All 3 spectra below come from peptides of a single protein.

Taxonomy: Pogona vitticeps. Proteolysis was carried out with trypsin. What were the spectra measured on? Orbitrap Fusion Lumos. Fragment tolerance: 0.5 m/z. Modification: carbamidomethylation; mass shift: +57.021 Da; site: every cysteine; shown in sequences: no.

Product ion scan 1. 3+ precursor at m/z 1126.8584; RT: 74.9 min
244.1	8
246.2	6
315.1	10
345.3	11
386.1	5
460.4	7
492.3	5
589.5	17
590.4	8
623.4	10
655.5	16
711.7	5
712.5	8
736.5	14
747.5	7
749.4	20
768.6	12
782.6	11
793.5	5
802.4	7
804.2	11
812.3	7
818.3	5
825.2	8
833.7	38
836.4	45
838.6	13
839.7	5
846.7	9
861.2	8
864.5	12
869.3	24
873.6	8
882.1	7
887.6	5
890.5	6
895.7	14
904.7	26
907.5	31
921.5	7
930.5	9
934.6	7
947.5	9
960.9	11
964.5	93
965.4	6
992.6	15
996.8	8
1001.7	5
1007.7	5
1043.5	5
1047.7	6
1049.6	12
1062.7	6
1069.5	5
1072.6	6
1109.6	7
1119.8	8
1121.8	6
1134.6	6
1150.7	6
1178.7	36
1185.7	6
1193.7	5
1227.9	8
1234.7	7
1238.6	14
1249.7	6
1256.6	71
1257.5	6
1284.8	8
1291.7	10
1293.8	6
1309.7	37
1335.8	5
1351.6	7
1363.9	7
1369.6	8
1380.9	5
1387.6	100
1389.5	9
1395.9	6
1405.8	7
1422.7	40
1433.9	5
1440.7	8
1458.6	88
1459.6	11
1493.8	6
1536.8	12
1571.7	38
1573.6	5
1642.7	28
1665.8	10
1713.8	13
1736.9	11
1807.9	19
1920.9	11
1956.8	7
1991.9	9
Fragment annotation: y(2) (246.2), y(3) (345.3), y(4) (460.4), b(5)-H2O (492.3), b(6) (623.4), b(14)^2 (655.5), b(7) (736.5), y(6) (749.4), b(8) (793.5), y(7)-H2O (818.3), b(17)^2 (833.7), y(7) (836.4), b(9) (864.5), b(18)^2 (869.3), b(19)-H2O^2 (895.7), b(19)^2 (904.7), y(8) (907.5), b(10) (921.5), y(9)-NH3 (947.5), b(20)^2 (960.9), y(9) (964.5), y(9) isotope (965.4), b(11) (992.6), b(12) (1049.6), y(10)-H2O (1109.6), a(13) (1150.7), b(13) (1178.7), y(11)-H2O (1238.6), y(11) (1256.6), y(11) isotope (1257.5), y(25)-H2O^2 (1284.8), b(14)-H2O (1291.7), y(25)^2 (1293.8), b(14) (1309.7), y(12)-H2O (1369.6), y(12) (1387.6), b(28)^2 (1395.9), b(15) (1422.7), y(13)-H2O (1440.7), y(13) (1458.6), y(13) isotope (1459.6), b(16) (1536.8), y(14) (1571.7), y(15) (1642.7), b(17) (1665.8), y(16) (1713.8), b(18) (1736.9), b(19) (1807.9), b(20) (1920.9), y(18) (1956.8)
Putative peptide: MLGAHILGAGAGEMINEAALAMEYGASCEDVAR (0.99)

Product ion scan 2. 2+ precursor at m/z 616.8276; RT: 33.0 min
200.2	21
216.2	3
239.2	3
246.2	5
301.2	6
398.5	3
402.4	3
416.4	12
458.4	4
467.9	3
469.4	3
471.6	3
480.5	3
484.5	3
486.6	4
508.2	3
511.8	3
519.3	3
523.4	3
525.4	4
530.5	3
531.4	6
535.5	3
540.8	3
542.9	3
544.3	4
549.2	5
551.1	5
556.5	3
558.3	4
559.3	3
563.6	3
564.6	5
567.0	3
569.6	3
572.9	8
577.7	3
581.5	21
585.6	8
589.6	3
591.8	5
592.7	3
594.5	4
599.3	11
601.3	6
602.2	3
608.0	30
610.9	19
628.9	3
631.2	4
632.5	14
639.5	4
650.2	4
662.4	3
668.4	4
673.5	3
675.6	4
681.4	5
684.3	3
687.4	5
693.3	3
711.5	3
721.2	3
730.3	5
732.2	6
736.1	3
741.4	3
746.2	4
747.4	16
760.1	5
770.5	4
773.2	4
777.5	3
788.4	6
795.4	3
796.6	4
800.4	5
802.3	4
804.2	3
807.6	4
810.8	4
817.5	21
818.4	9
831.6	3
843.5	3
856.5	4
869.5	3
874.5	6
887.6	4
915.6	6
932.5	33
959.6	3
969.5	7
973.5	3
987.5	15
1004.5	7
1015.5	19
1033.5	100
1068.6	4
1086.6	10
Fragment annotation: b(2) (200.2), y(2) (246.2), b(3) (301.2), y(4) (416.4), a(5) (458.4), y(5) (531.4), y(11)^2 (581.5), b(6) (601.3), b(6) isotope (602.2), p-H2O^2 (608.0), y(6) (632.5), b(7)-H2O (684.3), y(7) (747.4), b(8) (817.5), y(8) (818.4), b(9)-H2O (856.5), b(9) (874.5), y(9) (932.5), b(10)-H2O (969.5), b(10) (987.5), y(10)-H2O (1015.5), y(10) (1033.5), b(11)-H2O (1068.6), b(11) (1086.6)
Putative peptide: AKTNADTDGLVK (0.99)

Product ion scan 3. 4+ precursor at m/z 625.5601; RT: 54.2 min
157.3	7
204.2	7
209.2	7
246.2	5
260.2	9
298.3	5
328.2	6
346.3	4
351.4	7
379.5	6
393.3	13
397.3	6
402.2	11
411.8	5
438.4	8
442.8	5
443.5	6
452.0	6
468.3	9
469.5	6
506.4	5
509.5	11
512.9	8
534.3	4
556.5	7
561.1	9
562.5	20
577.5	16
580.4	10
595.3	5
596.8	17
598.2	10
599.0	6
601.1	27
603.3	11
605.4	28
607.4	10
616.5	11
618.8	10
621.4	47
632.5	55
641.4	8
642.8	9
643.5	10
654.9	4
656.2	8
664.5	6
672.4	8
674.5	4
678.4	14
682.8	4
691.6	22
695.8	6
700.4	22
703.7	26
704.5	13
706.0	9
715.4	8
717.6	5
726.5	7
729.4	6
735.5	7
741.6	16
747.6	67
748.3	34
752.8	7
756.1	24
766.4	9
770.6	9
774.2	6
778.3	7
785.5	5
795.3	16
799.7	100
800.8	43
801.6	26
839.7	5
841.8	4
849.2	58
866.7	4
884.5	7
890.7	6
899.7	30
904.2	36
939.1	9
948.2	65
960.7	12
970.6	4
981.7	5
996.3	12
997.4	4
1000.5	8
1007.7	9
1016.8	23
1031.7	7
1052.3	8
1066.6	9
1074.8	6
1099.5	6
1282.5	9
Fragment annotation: y(2) (204.2), b(2) (260.2), b(7)^2 (402.2), y(4) (438.4), b(4) (468.3), y(5) (509.5), y(6) (580.4), b(11)^2 (595.3), b(16)^3 (603.3), b(5) (605.4), p-H2O^4 (621.4), y(18)^3 (632.5), y(12)^2 (656.2), y(13)^2 (691.6), y(14)^2 (756.1), b(21)^3 (766.4), y(15)^2 (799.7), y(16)^2 (849.2), b(8)-H2O (884.5), y(17)^2 (899.7), b(16)^2 (904.2), y(18)-H2O^2 (939.1), y(18)^2 (948.2), b(17)^2 (960.7), b(18)^2 (996.3), y(10) or y(19)-H2O^2 (1007.7), y(19)^2 (1016.8), b(19)^2 (1031.7), y(20)^2 (1052.3)
Putative peptide: VCHAHPTVSEAFREANLAASFGK (0.99)

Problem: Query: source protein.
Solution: Dihydrolipoyl dehydrogenase (DLD, A0A6J0SFW3).

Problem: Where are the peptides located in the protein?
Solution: AKTNADTDGLVK (428-439), MLGAHILGAGAGEMINEAALAMEYGASCEDVAR (449-481), VCHAHPTVSEAFREANLAASFGK (482-504).

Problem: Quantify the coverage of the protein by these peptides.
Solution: Covered residues: 68/508 (13%).